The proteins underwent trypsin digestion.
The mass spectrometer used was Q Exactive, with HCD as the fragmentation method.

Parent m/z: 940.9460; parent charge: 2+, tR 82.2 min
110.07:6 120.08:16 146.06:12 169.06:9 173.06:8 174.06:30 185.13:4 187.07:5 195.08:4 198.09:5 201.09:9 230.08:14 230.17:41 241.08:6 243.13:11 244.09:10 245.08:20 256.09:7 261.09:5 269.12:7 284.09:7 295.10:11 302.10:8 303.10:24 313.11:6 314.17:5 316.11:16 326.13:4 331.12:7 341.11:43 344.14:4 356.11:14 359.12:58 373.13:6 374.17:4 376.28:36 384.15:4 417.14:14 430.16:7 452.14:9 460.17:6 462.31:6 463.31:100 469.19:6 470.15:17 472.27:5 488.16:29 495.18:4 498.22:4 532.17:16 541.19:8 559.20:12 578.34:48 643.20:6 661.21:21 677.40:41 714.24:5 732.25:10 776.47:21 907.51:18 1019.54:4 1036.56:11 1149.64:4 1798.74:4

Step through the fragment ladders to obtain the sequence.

Since the precursor at m/z 940.9460 has charge 2+, its neutral mass is 1879.877 Da.

Reading the y ions from the C-terminus, with water plus a proton (19.018) as the start:
y1 376.28: +357.26 = K(+229.16)
y2 463.31: +87.03 = S
y3 578.34: +115.03 = D
y4 677.40: +99.06 = V
y5 776.47: +99.07 = V
y6 907.51: +131.04 = M
y7 1036.56: +129.05 = E
y8 1149.64: +113.08 = L/I
Last y ion to MH+: 731.24 = a gap, left open

b ions read from the N-terminal end; the starting point is a proton (1.007):
b1 174.06: +173.05 = M with the terminal +42.01
b2 303.10: +129.04 = E
b ion 417.14: +114.04 = possibly N, or G + G
b ion 532.17: +115.03 = D
b ion 661.21: +129.04 = E
b ion 732.25: +71.04 = A

That gives [+42.0106]-ME<gap 114.04>DEALEMVVDSK[+229.1629]; these steps do not settle the rest. L stands for leucine or isoleucine, which have the same mass.

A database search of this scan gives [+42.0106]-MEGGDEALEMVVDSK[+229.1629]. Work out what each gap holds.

Gap 114.04 -> GG (114.043)
The whole peptide comes to 1879.875 Da, against 1879.877 measured.

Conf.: 0.99
Interpreted peaks: {"376.28": "y1 +K[+229.1629]", "463.31": "y2 +S", "578.34": "y3 +D", "677.40": "y4 +V", "776.47": "y5 +V", "907.51": "y6 +M", "1036.56": "y7 +E", "1149.64": "y8 +L", "174.06": "b1 +[+42.0106]-M", "303.10": "b2 +E", "417.14": "b4 +GG", "532.17": "b5 +D", "661.21": "b6 +E", "732.25": "b7 +A", "643.20": "b6-H2O", "714.24": "b7-H2O", "146.06": "a1", "169.06": "internal-EG-H2O", "173.06": "internal-GD", "185.13": "internal-AL", "187.07": "internal-EG", "201.09": "internal-EA", "230.08": "internal-GGD", "243.13": "internal-LE", "244.09": "internal-EGG", "245.08": "internal-DE", "261.09": "internal-EM", "284.09": "internal-GDE-H2O", "302.10": "internal-GDE", "314.17": "internal-EAL", "316.11": "internal-DEA", "359.12": "internal-EGGD", "373.13": "internal-GDEA", "374.17": "internal-LEM", "230.17": "tag ion"}